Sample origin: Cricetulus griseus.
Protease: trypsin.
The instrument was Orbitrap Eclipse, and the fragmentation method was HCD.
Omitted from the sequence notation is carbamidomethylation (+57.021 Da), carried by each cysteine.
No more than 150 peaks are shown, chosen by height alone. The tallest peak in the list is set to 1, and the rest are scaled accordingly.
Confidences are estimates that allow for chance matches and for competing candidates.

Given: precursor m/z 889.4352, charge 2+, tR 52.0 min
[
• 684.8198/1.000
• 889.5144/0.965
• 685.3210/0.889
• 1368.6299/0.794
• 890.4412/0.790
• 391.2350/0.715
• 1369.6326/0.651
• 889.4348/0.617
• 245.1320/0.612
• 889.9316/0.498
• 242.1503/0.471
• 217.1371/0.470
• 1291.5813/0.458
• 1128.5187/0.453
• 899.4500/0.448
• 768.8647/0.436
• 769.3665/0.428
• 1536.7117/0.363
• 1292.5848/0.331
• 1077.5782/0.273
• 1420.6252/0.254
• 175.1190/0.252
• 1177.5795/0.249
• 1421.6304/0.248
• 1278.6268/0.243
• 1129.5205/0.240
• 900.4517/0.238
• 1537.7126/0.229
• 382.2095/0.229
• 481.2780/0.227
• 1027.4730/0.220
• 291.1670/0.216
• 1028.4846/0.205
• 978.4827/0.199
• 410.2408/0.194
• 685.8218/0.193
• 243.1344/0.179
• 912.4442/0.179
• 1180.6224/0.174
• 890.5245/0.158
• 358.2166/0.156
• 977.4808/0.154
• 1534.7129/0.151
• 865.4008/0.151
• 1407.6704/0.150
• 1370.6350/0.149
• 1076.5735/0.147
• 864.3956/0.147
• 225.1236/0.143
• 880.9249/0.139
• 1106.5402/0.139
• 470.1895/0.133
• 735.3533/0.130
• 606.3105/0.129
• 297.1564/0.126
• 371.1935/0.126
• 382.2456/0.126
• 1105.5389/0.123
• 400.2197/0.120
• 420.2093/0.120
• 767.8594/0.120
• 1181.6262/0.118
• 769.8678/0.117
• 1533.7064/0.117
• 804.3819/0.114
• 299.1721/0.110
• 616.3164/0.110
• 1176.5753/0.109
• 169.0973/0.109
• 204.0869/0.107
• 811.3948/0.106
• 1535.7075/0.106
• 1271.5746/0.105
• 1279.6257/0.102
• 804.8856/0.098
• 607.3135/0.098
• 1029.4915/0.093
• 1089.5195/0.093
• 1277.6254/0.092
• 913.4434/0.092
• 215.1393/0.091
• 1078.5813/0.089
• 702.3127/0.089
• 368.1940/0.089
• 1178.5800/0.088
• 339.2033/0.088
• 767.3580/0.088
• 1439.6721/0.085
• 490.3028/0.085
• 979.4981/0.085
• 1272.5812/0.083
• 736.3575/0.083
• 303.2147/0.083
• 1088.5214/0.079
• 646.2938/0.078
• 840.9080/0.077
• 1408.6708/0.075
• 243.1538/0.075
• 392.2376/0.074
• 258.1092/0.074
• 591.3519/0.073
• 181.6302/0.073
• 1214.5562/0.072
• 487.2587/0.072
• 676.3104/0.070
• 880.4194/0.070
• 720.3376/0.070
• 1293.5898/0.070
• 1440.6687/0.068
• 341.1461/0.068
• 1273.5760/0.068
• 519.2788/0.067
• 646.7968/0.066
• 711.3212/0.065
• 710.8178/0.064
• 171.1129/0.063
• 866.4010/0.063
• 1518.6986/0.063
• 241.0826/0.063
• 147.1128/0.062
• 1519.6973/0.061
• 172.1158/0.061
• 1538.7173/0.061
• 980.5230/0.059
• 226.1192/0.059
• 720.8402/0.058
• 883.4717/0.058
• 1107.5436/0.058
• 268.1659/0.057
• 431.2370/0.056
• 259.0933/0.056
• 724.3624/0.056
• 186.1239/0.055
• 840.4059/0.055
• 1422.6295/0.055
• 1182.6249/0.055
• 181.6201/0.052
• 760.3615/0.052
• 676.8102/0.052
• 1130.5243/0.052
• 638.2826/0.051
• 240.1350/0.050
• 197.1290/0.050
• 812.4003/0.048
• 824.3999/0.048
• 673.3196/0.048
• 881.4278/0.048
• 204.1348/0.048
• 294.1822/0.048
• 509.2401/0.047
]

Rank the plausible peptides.
LGAPAPGGEEPWGQQQR
Confidence: secure, 99%
Next best: n/a

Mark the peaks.
175.1190 (y1), 431.2370 (y3), 616.3164 (y5), 899.4500 (y7), 1214.5562 (y10), 1271.5746 (y11), 1368.6299 (y12), 684.8198 (y12(2+)), 1439.6721 (y13), 720.3376 (y13(2+)), 1536.7117 (y14), 768.8647 (y14(2+)), 804.3819 (y15(2+)), 171.1129 (b2), 242.1503 (b3), 339.2033 (b4), 410.2408 (b5), 676.3104 (y12-NH3(2+)), 1518.6986 (y14-H2O), 382.2456 (a5), 880.9249 (p-NH3(2+)), 889.4348 (p(2+)), 226.1192 (internal-GAP), 240.1350 (internal-APA), 297.1564 (internal-GAPA), 341.1461 (internal-PGGE), 470.1895 (internal-PGGEE), 509.2401 (internal-PAPGGE), 243.1538 (b3 iso1), 676.8102 (y12-NH3(2+) iso1), 685.3210 (y12(2+) iso1), 685.8218 (y12(2+) iso2), 720.8402 (y13(2+) iso1), 769.3665 (y14(2+) iso1), 769.8678 (y14(2+) iso2), 804.8856 (y15(2+) iso1), 881.4278 (p-NH3(2+) iso1), 889.9316 (p(2+) iso1), 890.4412 (p(2+) iso2), 900.4517 (y7 iso1), 1272.5812 (y11 iso1), 1273.5760 (y11 iso2), 1369.6326 (y12 iso1), 1370.6350 (y12 iso2), 1440.6687 (y13 iso1), 1519.6973 (y14-H2O iso1), 1537.7126 (y14 iso1), 1538.7173 (y14 iso2)

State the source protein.
Hexamethylene bis-acetamide inducible 1 (Hexim1, G3HLM6), residues 127 to 143.

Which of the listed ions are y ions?
y1, y3, y5, y7, y10, y11, y12, y13, y14 and y15.

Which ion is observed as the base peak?
Identity of m/z 684.8198: y12(2+) - the last 12 residues (PGGEEPWGQQQR), charge 2+.

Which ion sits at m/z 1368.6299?
That peak, m/z 1368.6299, is y12: the last 12 residues (PGGEEPWGQQQR), charge 1+.